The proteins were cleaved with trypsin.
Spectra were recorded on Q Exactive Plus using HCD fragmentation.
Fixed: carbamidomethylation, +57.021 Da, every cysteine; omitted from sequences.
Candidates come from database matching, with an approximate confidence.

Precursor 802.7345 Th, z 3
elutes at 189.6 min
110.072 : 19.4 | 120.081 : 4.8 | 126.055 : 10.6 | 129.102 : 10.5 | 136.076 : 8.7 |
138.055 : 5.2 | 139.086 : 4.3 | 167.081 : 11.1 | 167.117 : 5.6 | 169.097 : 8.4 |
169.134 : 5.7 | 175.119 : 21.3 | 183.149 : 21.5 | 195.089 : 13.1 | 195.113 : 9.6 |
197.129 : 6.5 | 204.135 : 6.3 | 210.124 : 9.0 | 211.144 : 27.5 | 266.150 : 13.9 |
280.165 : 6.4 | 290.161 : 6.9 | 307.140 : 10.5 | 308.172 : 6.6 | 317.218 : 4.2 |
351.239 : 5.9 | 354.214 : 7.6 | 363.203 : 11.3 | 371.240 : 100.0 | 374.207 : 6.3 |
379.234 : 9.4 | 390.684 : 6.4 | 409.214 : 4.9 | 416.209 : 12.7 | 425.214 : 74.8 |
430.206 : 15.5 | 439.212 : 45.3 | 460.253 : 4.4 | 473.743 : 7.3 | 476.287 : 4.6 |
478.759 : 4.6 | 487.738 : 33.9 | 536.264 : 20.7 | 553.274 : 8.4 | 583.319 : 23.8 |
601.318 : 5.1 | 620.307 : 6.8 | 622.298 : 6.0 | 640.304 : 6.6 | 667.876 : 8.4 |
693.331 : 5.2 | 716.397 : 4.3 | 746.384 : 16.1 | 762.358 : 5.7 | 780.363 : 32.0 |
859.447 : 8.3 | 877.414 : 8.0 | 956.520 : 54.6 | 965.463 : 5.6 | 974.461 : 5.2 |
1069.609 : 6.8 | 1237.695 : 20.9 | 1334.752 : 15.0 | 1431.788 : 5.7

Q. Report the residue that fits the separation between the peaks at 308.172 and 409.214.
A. Delta = 101.042; match: threonine (T) (residue mass 101.048).

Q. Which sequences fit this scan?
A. HGLTSGSAS[+79.9663]PPPPALPLYPDPVR, 95%

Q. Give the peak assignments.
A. {"110.072": "imm. H", "136.076": "imm. Y", "167.117": "PP-28 internal", "169.097": "PA internal", "169.134": "PV-28 internal", "175.119": "y1", "183.149": "LP-28 internal", "195.089": "b2", "195.113": "PP internal", "197.129": "PV internal", "211.144": "LP internal", "266.150": "PPA internal", "290.161": "b3-18", "308.172": "b3", "354.214": "y3-17", "363.203": "PPPA internal", "371.240": "y3", "374.207": "PLY internal", "379.234": "PPAL internal", "390.684": "b9-98(2+)", "409.214": "b4", "439.212": "b10-98(2+)", "460.253": "PPPPA internal", "476.287": "PPPAL internal", "478.759": "y8(2+)", "487.738": "b11-98(2+)", "536.264": "b12-98(2+)", "553.274": "b6", "583.319": "y5", "620.307": "b14-98(2+)", "622.298": "b7-18", "640.304": "b7", "667.876": "y12(2+)", "693.331": "b8-18", "716.397": "y13(2+)", "746.384": "y6", "780.363": "b9-98", "877.414": "b10-98", "956.520": "y8", "974.461": "b11-98", "1069.609": "y9", "1237.695": "y11", "1334.752": "y12", "1431.788": "y13"}

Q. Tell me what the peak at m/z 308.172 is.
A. The peak at m/z 308.172 comes from b3, that is, the first 3 residues (HGL), charge 1+.

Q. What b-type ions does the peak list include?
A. b2, b3, b4, b6 and b7.